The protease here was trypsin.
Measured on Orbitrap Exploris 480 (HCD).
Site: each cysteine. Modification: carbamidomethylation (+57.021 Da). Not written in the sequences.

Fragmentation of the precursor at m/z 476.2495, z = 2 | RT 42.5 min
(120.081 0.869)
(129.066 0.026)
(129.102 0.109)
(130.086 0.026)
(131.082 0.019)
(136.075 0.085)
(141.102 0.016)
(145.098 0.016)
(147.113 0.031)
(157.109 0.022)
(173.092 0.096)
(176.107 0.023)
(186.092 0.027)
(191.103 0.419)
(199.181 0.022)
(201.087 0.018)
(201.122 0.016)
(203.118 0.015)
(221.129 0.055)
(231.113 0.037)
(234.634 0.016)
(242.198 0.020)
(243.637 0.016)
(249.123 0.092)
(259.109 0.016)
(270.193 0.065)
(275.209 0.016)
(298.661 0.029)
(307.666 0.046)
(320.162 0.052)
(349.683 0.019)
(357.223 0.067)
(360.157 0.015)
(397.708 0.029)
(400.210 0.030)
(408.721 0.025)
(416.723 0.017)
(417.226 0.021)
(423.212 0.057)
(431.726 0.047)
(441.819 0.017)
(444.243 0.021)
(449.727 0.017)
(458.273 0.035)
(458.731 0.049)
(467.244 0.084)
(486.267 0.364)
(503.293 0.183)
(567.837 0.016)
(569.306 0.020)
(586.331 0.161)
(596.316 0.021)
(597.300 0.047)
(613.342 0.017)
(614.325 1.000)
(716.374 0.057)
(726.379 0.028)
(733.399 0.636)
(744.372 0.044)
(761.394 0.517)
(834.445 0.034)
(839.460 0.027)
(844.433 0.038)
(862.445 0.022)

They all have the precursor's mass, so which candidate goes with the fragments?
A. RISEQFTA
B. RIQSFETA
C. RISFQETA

A

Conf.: near certain
Labelled peaks: b5 614.33; immonium F 120.08; a6 733.40; b6 761.39; y2 191.10; b4 486.27; a5 586.33; y2-H2O 173.09; internal-FT 249.12; p-H2O^2 467.24; b3 357.22; b2 270.19; b7-NH3^2 423.21; internal-FT-CO 221.13; y3-H2O 320.16; b7^2 431.73; b5-NH3 597.30; b5^2 307.67; b6-NH3 744.37; b7-H2O 844.43; internal-FT-H2O 231.11; a4 458.27; a7 834.45; b5-H2O^2 298.66; b7 862.45; b5-H2O 596.32; a2 242.20; b4-H2O^2 234.63; b4^2 243.64; internal-IS 201.12